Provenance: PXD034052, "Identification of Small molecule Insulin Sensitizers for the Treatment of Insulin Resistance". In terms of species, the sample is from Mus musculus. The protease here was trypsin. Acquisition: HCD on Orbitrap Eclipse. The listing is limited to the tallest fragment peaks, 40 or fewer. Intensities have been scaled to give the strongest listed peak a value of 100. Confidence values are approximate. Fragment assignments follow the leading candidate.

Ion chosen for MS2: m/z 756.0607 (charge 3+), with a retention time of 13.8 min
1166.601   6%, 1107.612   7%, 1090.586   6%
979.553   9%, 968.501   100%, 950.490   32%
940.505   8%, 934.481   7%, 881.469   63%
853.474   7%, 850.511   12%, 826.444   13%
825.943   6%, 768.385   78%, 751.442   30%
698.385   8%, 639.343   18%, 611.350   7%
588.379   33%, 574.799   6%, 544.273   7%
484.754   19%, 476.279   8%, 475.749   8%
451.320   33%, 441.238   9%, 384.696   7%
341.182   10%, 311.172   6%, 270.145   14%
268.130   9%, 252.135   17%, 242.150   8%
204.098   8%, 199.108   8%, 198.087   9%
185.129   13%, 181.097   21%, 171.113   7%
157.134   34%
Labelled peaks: 451.320 = y1, 588.379 = y2, 751.442 = y3, 850.511 = y4, 979.553 = y5, 1107.612 = y6, 825.943 = y12²⁺, 185.129 = b2, 242.150 = b3, 1090.586 = y6-NH3, 311.172 = b4-H2O, 157.134 = a2
Top candidate: AIGSASEGAQSSLQEVYHK[TMTpro], near certain
PTMs: a TMTpro tag on K19 | Chemical formula: C91[13C]7H157N25[15N]2O34 | Error: +1.8 ppm | Share of listed intensity explained: 28% | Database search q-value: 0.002 | Taxon: Mus musculus | Measured neutral mass: 2265.160 Da | Stretches of unproven order: A1-I2, S4-E7, G8-L13